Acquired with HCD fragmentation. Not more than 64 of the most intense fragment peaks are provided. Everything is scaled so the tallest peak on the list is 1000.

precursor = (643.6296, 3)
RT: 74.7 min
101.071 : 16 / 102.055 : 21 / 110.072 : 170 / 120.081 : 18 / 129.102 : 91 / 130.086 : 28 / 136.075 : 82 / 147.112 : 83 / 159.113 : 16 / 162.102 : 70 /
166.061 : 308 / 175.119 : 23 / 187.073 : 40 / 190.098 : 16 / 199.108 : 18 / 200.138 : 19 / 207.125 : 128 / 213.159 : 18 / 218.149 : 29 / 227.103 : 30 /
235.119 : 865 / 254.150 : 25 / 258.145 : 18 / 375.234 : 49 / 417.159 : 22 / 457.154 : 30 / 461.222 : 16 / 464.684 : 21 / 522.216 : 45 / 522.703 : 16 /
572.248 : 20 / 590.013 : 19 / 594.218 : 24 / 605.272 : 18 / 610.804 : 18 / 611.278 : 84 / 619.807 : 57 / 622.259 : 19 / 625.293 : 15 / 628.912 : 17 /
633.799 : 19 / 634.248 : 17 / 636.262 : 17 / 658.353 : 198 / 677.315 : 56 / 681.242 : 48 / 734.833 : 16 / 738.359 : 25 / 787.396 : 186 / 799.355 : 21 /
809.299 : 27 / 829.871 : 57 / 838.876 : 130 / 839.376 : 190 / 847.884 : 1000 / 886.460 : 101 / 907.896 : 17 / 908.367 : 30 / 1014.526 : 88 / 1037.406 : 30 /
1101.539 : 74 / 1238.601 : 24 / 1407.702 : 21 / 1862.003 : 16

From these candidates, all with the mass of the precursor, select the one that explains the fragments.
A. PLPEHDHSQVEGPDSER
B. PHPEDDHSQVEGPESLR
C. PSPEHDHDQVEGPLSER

B, peptide PHPEDDHSQVEGPESLR. Matches (b and y ions) = 1 for A, 17 for B and 8 for C.

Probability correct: 0.99
Peak labels: 101.071 is Q immonium | 102.055 is E immonium | 110.072 is H immonium | 175.119 is y1 | 187.073 is internal EG | 199.108 is internal PE-CO | 207.125 is a2 | 227.103 is internal PE | 235.119 is b2 | 375.234 is y3 | 457.154 is internal PEDD | 461.222 is b4 | 522.216 is b9^2 | 594.218 is internal PEDDH | 610.804 is y11-H2O^2 | 611.278 is y16^3 | 619.807 is y11^2 | 636.262 is b11^2 | 658.353 is y6 | 677.315 is y12^2 | 681.242 is internal PEDDHS | 734.833 is y13^2 | 787.396 is y7 | 799.355 is y14^2 | 838.876 is y15-H2O^2 | 839.376 is y15-NH3^2 | 847.884 is y15^2 | 886.460 is y8 | 907.896 is y16-NH3^2 | 1014.526 is y9 | 1101.539 is y10 | 1238.601 is y11